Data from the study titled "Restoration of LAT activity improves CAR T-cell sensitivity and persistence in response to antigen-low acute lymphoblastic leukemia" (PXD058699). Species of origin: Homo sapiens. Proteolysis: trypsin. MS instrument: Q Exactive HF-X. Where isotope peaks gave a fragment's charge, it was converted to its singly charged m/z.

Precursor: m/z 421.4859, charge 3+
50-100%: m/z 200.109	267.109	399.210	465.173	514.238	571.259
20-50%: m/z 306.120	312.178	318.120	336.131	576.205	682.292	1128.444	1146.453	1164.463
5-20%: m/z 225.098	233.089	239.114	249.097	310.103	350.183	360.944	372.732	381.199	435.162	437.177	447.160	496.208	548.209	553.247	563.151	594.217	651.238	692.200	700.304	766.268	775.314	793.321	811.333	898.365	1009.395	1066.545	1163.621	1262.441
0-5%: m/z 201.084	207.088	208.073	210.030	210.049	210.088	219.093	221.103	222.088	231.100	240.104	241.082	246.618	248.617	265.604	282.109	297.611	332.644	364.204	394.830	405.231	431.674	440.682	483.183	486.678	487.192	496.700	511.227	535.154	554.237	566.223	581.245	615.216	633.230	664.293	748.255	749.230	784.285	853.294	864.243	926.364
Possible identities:
1. HES[Phospho]EEGDSHR [99%]
Modified residues: phosphorylation on S3 | Precursor mass error: -0.2 ppm | Explained intensity: 65% | Backbone bonds with an ion: 6 of 9 | Protein: Pre-mRNA 3'-end-processing factor FIP1 (FIP1L1, Q6UN15) | Taxon: Homo sapiens | Precursor neutral mass: 1261.436 Da
Ion assignments: y2 = 312.178, y3 = 399.210, y3++ = 200.109, y4 = 514.238, y5 = 571.259, y6 = 700.304, b2 = 267.109, b4 = 563.151, b5 = 692.200, b7 = 864.243, y3-H2O = 381.199, y4-H2O++ = 248.617, y5-H2O = 553.247, y5-NH3 = 554.237, y6-H2O = 682.292, y7-H2O = 811.333, y8-H3PO4 = 898.365, b2-H2O = 249.097, b3-H3PO4 = 336.131, b4-H3PO4 = 465.173, b4-H3PO4++ = 233.089, b5-H3PO4 = 594.217, b5-H3PO4++ = 297.611, b6-H3PO4 = 651.238, b7-H3PO4 = 766.268, b8-H3PO4 = 853.294, a2 = 239.114, a4 = 535.154, precursor = 1262.441, internal-SH-H2O = 207.088, internal-SH = 225.098